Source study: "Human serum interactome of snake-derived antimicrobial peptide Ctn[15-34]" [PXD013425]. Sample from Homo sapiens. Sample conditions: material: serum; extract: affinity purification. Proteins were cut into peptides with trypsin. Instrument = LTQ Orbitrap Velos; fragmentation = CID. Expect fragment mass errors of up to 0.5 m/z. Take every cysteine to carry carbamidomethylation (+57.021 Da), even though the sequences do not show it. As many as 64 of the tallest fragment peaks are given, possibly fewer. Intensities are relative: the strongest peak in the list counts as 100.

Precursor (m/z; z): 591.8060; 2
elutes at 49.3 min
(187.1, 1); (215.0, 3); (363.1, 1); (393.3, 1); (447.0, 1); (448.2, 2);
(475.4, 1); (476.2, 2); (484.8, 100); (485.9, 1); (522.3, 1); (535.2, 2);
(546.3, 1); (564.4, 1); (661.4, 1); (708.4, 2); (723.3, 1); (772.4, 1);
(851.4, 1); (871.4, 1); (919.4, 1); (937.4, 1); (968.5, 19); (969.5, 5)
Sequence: LTPYADEFKV - very strong, 99%
PTMs: none | Explained intensity: 88% | Cleavages seen: 6 of 9 | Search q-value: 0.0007 | From protein: Apolipoprotein A-IV (APOA4, P06727) | Location: 201-210 | Measured neutral mass: 1181.597 Da | Cleavage: one end was not made by the enzyme
Fragment ions: 215.0 b2, 393.3 y3, 484.8 y8²⁺, 522.3 y4, 546.3 b5, 708.4 y6, 937.4 b8, 968.5 y8, 969.5 y8+i